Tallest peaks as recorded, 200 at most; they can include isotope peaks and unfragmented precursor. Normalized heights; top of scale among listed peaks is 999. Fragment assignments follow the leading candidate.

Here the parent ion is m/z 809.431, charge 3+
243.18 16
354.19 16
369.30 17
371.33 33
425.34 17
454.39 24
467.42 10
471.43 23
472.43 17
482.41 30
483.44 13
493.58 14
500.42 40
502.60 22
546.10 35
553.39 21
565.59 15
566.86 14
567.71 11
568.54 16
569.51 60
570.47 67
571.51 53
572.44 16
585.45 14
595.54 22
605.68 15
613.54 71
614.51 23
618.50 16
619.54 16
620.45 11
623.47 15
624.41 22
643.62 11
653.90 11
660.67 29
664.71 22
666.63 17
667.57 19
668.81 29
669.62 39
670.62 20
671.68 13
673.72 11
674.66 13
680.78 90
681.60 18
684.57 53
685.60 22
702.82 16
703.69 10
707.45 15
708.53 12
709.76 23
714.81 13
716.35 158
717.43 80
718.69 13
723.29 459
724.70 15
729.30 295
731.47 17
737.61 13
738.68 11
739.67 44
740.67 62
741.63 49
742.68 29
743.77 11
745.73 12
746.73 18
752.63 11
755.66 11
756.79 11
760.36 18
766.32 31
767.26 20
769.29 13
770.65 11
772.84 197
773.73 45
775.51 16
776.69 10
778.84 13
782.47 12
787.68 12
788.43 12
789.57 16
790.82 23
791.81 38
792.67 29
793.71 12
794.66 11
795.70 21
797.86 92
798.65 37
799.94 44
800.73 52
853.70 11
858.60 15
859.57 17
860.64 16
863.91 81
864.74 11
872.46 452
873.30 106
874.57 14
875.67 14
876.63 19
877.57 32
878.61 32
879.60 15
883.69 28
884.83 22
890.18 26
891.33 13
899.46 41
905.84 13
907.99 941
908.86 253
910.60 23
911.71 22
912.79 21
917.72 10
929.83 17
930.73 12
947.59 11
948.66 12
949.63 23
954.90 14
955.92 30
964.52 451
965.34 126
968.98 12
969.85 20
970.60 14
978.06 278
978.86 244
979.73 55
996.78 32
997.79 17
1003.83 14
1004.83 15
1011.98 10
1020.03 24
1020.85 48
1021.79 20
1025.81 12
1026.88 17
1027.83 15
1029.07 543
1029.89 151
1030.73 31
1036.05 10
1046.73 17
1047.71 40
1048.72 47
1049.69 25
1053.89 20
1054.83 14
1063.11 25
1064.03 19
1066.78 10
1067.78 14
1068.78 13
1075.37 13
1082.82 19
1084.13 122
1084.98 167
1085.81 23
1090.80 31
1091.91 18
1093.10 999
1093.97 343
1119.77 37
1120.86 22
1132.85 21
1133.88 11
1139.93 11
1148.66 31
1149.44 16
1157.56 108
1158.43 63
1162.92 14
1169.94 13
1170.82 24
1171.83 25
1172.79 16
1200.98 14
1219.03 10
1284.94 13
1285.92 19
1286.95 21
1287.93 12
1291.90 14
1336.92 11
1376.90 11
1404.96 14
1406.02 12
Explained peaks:
  680.78 y11++
  716.35 y12++
  772.84 y13++
  872.46 y15++
  964.52 y17++
  1157.56 y20++
  371.33 b3+
  500.42 b4+
  1084.13 b19++
Putative peptide: IEQELAQALANLEEQKQETLK (secure)
Molecular formula: C104H176N28O38
Matched intensity: 16%
Observed mass: 2425.271 Da
Order not shown by the fragments: E2-Q3, L5-A6, Q7-A8, N11-T19, L20-K21

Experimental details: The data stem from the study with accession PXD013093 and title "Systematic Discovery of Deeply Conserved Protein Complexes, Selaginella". Organism of origin: Selaginella moellendorffii. Sample details: run type: fraction series; material: green tissue; extract: native protein extract, size exclusion chromatography; fraction: SEC fraction 04. Digest: trypsin. Measured on Orbitrap Fusion Lumos. Fragments were measured at unit resolution, so match them within 0.5 m/z.